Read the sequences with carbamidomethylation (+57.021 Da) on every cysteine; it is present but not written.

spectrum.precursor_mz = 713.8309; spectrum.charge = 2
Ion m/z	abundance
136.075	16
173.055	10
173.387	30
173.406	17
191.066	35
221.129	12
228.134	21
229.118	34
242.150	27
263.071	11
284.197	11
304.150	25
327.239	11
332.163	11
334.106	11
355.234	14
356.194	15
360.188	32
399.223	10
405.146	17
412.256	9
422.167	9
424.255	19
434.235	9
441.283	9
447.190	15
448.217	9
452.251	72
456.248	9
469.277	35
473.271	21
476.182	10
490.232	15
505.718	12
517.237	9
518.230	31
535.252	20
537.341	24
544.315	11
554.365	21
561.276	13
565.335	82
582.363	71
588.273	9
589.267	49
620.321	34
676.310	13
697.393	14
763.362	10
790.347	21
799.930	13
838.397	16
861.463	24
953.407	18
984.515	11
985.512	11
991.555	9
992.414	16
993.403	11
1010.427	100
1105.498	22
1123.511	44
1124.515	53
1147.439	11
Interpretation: AIM[Oxidation]DAASGGYGLIDG
Confidence: secure, 99%
Competing matches: none in contention
Mods: oxidation on M3
Elemental formula: C60H95N15O23S
Calculated monoisotopic mass: 1425.6446 Da
Explained intensity: 41%
Cleavages seen: 10 of 14
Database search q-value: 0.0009
Source protein: Heme-binding protein A (hbpA, A0A0D8FTQ9)
Protein positions: 310-324
Specificity: one end was not made by the enzyme
Fragment ions:
mz,ion
136.075,imm(Y)
173.055,y2-18
191.066,y2
284.197,int. GLI
304.150,y3
332.163,b3
334.106,int. M[Oxidation]DA
399.223,y4-18
405.146,int. M[Oxidation]DAA
447.190,b4
456.248,y5-18
490.232,a5
518.230,b5
561.276,a6
589.267,b6
676.310,b7
790.347,b9
838.397,y9
953.407,b10
992.414,b11-18
1010.427,b11
1105.498,b12-18
1123.511,b12
1124.515,b12 M+1

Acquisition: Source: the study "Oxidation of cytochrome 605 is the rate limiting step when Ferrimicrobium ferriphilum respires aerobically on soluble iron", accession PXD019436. The sample is from Ferrimicrobium acidiphilum DSM 19497. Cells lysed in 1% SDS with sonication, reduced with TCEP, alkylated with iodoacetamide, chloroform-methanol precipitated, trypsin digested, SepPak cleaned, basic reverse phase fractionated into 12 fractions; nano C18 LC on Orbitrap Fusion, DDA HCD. Recorded for this sample: run type: fraction series; strain: DSM 19497; material: cells; fraction: basic reverse phase fraction 09. Cleaved with trypsin. Precursors were fragmented using HCD; instrument: Orbitrap Fusion.